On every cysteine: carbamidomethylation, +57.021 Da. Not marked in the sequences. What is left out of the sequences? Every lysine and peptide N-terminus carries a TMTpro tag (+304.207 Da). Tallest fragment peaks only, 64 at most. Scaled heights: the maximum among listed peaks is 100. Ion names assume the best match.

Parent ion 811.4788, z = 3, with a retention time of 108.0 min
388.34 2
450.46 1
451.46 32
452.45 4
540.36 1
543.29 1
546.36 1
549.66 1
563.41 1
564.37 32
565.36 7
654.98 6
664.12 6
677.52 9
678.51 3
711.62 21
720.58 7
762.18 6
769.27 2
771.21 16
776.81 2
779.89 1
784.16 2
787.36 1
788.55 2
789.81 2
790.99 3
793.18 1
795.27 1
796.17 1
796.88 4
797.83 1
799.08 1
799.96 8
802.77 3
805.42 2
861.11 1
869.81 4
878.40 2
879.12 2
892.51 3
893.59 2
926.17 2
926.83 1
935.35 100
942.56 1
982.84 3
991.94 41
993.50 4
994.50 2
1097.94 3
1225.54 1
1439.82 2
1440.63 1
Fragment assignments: 451.46 = y1 +K, 564.37 = y2 +L, 677.52 = y3 +L, 892.51 = y5 +SQ, 993.50 = y6 +T, 664.12 = b9++, 720.58 = b10++ +L, 771.21 = b11++ +T, 878.40 = b13++ +SQ, 935.35 = b14++ +L, 991.94 = b15++ +L, 788.55 = y4-NH3, 654.98 = b9-H2O++, 711.62 = b10-H2O++, 762.18 = b11-H2O++, 926.17 = b14-H2O++, 982.84 = b15-H2O++, 452.45 = y1 isotope, 565.36 = y2 isotope, 678.51 = y3 isotope, 893.59 = y5 isotope, 994.50 = y6 isotope
Top candidate: TYTVNTLQTLTSQLLK (confidence 0.99)
Mods: only the fixed ones
Monoisotopic mass: 2431.4183 Da
Matched intensity: 84%
Cleavages seen: 6 of 15
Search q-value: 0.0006
Source protein: Conserved oligomeric Golgi complex subunit 3 (COG3, Q96JB2)
Location: 265-280
Residues whose order the peaks leave open: T1-T9, S12-Q13

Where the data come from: The origin of the sample is Homo sapiens. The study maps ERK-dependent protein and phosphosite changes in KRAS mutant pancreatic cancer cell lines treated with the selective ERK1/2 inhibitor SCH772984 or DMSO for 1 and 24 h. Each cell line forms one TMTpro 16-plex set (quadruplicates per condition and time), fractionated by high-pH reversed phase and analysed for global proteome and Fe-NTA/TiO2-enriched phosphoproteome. Recorded for this sample: material: cultured cells; health: pancreatic ductal adenocarcinoma (KRAS mutant); extract: total peptides (global proteome); multiplexed conditions: SCH772984 1 uM vs vehicle (DMSO), 1 h and 24 h; fraction: 15. The proteins were cleaved with trypsin. Note that the data were acquired on Orbitrap Fusion Lumos with CID fragmentation. Expect fragment mass errors of up to 0.5 m/z.